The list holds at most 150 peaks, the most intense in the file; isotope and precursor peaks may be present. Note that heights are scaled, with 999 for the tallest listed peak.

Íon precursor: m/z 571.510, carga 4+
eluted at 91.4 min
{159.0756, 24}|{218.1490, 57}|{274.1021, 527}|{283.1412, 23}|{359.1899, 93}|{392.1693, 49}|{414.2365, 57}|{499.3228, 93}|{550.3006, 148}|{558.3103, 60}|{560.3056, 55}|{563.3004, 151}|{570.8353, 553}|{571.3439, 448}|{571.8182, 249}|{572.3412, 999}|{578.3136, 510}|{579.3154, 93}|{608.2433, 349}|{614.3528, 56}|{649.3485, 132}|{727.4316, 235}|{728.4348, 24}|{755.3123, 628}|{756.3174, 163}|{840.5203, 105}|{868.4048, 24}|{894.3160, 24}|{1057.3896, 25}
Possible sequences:
#1 YDHFDTDYKTYNAAGTTTAK 0.90
Mods: none; Chemical formula: C101H143N25O36; Monoisotopic mass: 2282.0128 Da; Cleavages seen: 5 of 19; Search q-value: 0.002; Source protein: Outer membrane ferric siderophore receptor (PP_0861, Q88PI9); Residues: 486-505; Protein's organism: Pseudomonas putida; Precursor neutral mass: 2282.011 Da
Fragment ions: {"218.1490": "y2", "560.3056": "y6-H2O", "578.3136": "y6", "579.3154": "y6 isotope", "649.3485": "y7", "894.3160": "b7", "1057.3896": "b8"}

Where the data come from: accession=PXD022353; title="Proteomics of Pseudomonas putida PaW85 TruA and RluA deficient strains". Biological source: Pseudomonas putida KT2440. Digestion of the proteins employed trypsin. Spectra from LTQ Orbitrap XL.